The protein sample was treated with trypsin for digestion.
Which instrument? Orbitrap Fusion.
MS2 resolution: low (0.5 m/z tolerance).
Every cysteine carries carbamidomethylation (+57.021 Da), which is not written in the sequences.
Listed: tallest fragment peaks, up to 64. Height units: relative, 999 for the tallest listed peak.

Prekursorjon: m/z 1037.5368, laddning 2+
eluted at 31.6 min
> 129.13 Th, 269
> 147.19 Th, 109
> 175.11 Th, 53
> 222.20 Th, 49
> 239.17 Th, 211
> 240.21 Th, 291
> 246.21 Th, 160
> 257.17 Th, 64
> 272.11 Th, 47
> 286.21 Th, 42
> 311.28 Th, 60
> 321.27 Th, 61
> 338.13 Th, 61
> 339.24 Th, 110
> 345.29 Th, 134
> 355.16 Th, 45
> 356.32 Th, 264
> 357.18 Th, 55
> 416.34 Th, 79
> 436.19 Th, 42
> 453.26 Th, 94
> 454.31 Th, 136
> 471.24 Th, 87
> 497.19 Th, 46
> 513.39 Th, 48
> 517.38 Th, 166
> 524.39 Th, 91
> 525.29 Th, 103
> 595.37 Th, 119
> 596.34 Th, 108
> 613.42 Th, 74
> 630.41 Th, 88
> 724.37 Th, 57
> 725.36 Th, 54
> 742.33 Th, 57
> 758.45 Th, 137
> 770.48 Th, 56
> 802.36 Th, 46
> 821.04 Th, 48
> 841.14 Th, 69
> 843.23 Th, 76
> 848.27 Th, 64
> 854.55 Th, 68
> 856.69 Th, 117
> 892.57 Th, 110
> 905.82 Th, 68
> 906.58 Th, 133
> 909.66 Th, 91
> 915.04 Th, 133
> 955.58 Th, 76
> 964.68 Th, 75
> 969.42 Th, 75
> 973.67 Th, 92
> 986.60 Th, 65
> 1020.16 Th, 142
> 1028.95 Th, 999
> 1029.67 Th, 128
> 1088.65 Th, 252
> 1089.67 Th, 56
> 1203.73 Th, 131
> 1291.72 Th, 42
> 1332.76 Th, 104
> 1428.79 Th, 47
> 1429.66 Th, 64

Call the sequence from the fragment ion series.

At charge 2+, a precursor m/z of 1037.5368 gives a neutral mass of 2073.059 Da.

Beginning at water plus a proton (19.018), read the y ions from the C-terminus:
y1 147.19: +128.17 = K/Q
y2 246.21: +99.02 = V
y3 345.29: +99.08 = V
y4 416.34: +71.05 = A
y5 517.38: +101.04 = T
y6 630.41: +113.03 = L/I
y? 1088.65: +458.24 = residues left unassigned
y? 1203.73: +115.08 = D
y? 1332.76: +129.03 = E
Going from the last y ion to the whole peptide (MH+): 741.31 = residues left unassigned

b series | from N-terminus | start H+ (1.007):
b2 257.17: +256.16 = possibly K/Q + K/Q
b3 356.32: +99.15 = V
b4 471.24: +114.92 = D
b? 742.33: +271.09 = perhaps D + R (order unknown)
b? 986.60: +244.27 = perhaps D + E, or F + P, or L/I + M, or M(+15.99) + P (order unknown)

What the steps support is <256.16>VD<271.09>ED<458.24>LTAVV(K/Q); they leave the rest open. L stands for leucine or isoleucine, which have the same mass.

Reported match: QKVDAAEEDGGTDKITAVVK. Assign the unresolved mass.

256.16 Da is QK, whose residues add up to 256.154.
271.09 Da is AAE, whose residues add up to 271.117.
458.24 Da is GGTDK, whose residues add up to 458.213.
Total: 2073.059 Da calculated, 2073.059 Da from the precursor.

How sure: very strong
Peaks accounted for: precursor-H2O²⁺ (1028.95), b2-NH3 (240.21), y1-H2O (129.13), b3 (356.32), y11 (1088.65), b2-H2O (239.17), y5 (517.38), y2 (246.21), b4-NH3 (454.31), y3 (345.29), b18²⁺ (915.04), y12 (1203.73), b6-H2O (595.37), b3-NH3 (339.24), y1 (147.19), y13 (1332.76), b5-NH3 (525.29), b4-H2O (453.26), y19²⁺ (973.67), b5-H2O (524.39), y18²⁺ (909.66), y6 (630.41), b4 (471.24), y4 (416.34), b9-NH3 (969.42), b8-NH3 (854.55), b9 (986.60), b2 (257.17), b3-H2O (338.13), b7 (742.33), b7-H2O (724.37), y11 M+1 (1089.67), b3 M+1 (357.18), y16²⁺ (802.36)